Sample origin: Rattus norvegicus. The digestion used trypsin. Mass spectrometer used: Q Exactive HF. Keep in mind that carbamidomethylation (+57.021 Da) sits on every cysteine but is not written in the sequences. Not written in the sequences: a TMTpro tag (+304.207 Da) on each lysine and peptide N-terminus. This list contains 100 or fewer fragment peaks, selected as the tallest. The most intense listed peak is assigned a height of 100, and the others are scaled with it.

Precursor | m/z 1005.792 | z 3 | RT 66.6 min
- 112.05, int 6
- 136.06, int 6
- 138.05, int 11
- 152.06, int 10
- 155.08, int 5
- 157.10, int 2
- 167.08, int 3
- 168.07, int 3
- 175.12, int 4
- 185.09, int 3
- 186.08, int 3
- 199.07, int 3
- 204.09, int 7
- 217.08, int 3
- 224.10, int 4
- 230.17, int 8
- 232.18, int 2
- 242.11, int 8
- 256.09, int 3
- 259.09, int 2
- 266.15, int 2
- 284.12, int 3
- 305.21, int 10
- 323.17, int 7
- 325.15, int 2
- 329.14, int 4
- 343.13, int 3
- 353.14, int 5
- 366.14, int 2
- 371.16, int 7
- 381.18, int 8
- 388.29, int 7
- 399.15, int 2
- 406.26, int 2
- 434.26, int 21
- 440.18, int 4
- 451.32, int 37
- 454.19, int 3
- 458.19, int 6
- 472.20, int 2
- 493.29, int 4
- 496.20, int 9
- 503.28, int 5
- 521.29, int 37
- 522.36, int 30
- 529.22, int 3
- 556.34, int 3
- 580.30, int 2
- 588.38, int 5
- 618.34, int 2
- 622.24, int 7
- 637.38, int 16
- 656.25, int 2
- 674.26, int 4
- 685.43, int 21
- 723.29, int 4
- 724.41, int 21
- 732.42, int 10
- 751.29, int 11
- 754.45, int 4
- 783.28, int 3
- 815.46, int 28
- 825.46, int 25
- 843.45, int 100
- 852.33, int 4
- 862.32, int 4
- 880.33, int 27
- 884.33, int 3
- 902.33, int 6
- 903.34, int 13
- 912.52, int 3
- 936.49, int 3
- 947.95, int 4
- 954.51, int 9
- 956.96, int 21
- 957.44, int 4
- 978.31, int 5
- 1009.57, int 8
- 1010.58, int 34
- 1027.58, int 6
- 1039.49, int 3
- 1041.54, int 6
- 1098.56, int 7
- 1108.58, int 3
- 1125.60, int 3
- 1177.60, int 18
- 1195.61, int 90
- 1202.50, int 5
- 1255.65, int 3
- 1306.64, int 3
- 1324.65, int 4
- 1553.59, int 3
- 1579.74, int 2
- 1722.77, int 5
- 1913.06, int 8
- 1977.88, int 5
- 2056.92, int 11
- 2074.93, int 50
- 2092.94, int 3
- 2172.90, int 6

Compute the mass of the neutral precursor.
That works out to 3014.354 Da: (m/z − 1.00728) × 3.

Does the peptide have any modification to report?
Yes. Present: phosphorylation on S12.

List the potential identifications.
ESPPQPPADDGS(+79.97)EEPGSETSDAK
Conf.: 99%

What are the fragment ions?
internal-PG	155.08
internal-SP-CO	157.10
internal-SP-H2O	167.08
internal-SP	185.09
internal-SE-H2O	199.07
internal-SE	217.08
internal-PGS-H2O	224.10
internal-PGS	242.11
internal-EE	259.09
internal-PPA	266.15
internal-PAD	284.12
tag ion	305.21
internal-PPQ	323.17
internal-EPGS	371.16
internal-PPAD	381.18
internal-PADD	399.15
a1	406.26
b1	434.26
y1	451.32
internal-PGSET	472.20
a2	493.29
internal-PPADD	496.20
b2-H2O	503.28
b2	521.29
y2	522.36
b3	618.34
y3	637.38
y4	724.41
a5	815.46
y5	825.46
b5	843.45
y6-H2O	936.49
y6	954.51
y7	1041.54
y8	1098.56
b8	1108.58
y9-H2O	1177.60
y9	1195.61
y10-H2O	1306.64
y10	1324.65
y13-H3PO4	1579.74
b14-H3PO4	1722.77
y17-H3PO4	1977.88
y18-H3PO4	2074.93
y18	2172.90

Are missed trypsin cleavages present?
No missed cleavages.

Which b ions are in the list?
b1, b2, b3, b5 and b8.